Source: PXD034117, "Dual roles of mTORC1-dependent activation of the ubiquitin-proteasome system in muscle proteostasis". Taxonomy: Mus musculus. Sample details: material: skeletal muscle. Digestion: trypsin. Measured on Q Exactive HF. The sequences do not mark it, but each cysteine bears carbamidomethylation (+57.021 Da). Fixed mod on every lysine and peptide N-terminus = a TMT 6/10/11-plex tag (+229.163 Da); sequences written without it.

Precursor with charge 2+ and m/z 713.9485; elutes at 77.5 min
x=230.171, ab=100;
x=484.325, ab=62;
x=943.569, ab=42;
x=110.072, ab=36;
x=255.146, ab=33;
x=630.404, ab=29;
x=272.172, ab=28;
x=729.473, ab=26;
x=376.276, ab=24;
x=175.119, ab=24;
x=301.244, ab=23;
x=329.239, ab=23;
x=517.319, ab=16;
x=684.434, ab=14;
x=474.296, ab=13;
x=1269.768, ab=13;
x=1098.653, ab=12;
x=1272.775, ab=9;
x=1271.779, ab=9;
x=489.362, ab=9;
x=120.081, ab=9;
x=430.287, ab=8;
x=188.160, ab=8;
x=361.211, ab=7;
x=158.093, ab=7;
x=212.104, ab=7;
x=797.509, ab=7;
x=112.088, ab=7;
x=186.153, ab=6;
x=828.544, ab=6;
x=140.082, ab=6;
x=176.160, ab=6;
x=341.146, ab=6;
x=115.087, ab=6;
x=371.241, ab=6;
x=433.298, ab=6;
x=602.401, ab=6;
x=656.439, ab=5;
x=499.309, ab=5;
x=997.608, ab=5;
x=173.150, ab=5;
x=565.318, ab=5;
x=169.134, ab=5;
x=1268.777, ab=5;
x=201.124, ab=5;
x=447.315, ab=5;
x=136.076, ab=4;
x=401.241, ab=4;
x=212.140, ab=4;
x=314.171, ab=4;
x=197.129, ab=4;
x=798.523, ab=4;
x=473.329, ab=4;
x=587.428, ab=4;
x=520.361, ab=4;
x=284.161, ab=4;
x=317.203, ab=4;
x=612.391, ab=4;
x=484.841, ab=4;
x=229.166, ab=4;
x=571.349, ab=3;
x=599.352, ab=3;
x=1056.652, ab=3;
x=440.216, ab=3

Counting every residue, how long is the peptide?
Residues: 11.

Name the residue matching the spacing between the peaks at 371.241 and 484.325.
Spacing 113.084 -> leucine or isoleucine (L/I), residue mass 113.084.

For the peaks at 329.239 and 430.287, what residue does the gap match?
The gap equals 101.048 and corresponds to threonine (T), which has a residue mass of 101.048.

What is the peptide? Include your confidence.
VTSLVVDIVPR
Probability correct: 0.99

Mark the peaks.
imm. R-NH3 (112.088), y1-NH3 (158.093), VP-CO internal (169.134), y1 (175.119), VP internal (197.129), SL internal (201.124), cleaved tag (230.171), y2-NH3 (255.146), y2 (272.172), a1 (301.244), VVD internal (314.171), b1 (329.239), y3 (371.241), TSLV internal (401.241), b2 (430.287), y4 (484.325), y9^2 (499.309), b3 (517.319), y5 (599.352), b4-H2O (612.391), b4 (630.404), b5 (729.473), b6 (828.544), b7 (943.569), y9 (997.608), b8 (1056.652), y10 (1098.653)

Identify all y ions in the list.
y1, y2, y3, y4, y5, y9 and y10.

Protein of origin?
Acylamino-acid-releasing enzyme (Apeh, Q8R146), residues 340 to 350.